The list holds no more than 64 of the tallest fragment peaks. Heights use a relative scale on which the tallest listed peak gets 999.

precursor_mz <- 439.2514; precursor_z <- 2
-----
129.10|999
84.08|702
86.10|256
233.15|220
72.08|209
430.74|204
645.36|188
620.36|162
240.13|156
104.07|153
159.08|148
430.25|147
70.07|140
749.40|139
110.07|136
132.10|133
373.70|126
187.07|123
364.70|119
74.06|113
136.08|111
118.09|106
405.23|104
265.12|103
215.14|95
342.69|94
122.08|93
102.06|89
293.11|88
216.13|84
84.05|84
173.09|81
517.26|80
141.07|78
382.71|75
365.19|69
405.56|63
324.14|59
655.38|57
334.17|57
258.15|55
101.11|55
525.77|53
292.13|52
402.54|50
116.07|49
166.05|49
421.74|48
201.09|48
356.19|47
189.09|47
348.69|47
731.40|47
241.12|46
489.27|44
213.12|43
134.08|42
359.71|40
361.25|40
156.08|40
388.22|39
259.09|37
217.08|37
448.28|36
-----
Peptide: KETASKTL
Confidence in the match: firm, 99%
PTMs: none
Intensity explained: 47%
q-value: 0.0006
Protein: E3 ubiquitin-protein ligase RNF213 (RNF213, Q63HN8)
Protein's organism: Homo sapiens
Order taken from the database: T3-A4
Labelled peaks: 74.06 Imm-T, 84.05 Imm-E-H2O, 84.08 Imm-K-NH3, 86.10 Imm-L/I, 101.11 a1+, 102.06 Imm-E, 132.10 y1+, 215.14 y2-H2O+, 233.15 y2+, 240.13 b2-H2O+, 241.12 b2-NH3+, 258.15 b2+, 361.25 y3+, 364.70 b7-H2O++, 365.19 b7-NH3++, 373.70 b7++, 388.22 internal TASK, 430.25 precursor-H2O++, 430.74 precursor-NH3++, 448.28 y4+, 489.27 a5+, 517.26 b5+, 620.36 y6+, 645.36 b6+, 731.40 y7-H2O+, 749.40 y7+

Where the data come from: The biological material was derived from Homo sapiens. Experimental condition: strain: HMy2.C1R transfected with HLA-B*40:02; material: B lymphoblastoid cells; extract: HLA class I-bound peptides (W6/32 immunoaffinity, acid elution). The workflow contained no protease digestion step. The spectra come from Q Exactive, and fragmentation was by HCD.